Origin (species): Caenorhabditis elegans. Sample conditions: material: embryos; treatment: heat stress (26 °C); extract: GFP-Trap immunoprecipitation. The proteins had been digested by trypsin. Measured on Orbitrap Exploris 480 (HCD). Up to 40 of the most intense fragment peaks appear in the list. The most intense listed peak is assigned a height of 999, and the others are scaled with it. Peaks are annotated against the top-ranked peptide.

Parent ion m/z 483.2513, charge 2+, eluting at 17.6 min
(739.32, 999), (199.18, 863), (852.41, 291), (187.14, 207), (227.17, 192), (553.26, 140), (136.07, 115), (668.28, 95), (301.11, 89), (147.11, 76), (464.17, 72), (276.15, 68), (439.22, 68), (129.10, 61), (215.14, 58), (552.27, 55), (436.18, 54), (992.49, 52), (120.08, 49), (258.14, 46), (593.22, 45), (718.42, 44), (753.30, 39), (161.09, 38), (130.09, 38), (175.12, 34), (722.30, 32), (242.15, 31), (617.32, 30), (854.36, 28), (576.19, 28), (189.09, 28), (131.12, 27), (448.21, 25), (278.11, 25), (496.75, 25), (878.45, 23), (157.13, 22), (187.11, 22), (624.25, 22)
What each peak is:
* 147.11 = y1 +K
* 276.15 = y2 +E
* 439.22 = y3 +Y
* 553.26 = y4 +N
* 668.28 = y5 +D
* 739.32 = y6 +A
* 852.41 = y7 +I
* 227.17 = b2 +II
* 129.10 = y1-H2O
* 130.09 = y1-NH3
* 258.14 = y2-H2O
* 722.30 = y6-NH3
* 199.18 = a2
* 278.11 = internal NY
* 301.11 = internal ADN
* 464.17 = internal ADNY
* 136.07 = imm Y
Best candidate: IIADNYEK (confidence 0.99)
Chemical formula: C43H68N10O15
Precursor error: +1.5 ppm
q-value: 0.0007
Protein: Unconventional prefoldin RPB5 interactor (uri-1, Q966M4)
Protein positions: 25-32
Measured neutral mass: 964.488 Da
Residues the ladder does not order: none